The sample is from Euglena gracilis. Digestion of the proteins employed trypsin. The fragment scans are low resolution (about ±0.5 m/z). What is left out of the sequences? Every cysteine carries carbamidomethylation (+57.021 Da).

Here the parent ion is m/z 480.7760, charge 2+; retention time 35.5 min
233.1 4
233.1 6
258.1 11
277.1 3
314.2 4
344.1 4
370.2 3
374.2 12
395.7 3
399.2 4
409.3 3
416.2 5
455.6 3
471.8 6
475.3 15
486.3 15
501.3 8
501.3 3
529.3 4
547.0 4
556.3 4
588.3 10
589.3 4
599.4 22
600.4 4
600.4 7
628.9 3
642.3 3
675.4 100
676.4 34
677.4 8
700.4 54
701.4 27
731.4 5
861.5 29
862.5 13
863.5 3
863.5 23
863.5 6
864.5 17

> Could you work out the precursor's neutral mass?
From (m/z − 1.00728) × 2 we get 959.537 Da.

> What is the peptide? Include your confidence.
VWSLTNLK (0.99)

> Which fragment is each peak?
258.1	a2
374.2	y3
471.8	precursor-18(2+)
475.3	y4
486.3	b4
588.3	y5
589.3	y5 M+1
675.4	y6
676.4	y6 M+1
861.5	y7
862.5	y7 M+1

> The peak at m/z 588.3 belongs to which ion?
The ion observed at m/z 588.3 is y5. It represents the last 5 residues (LTNLK), charge 1+.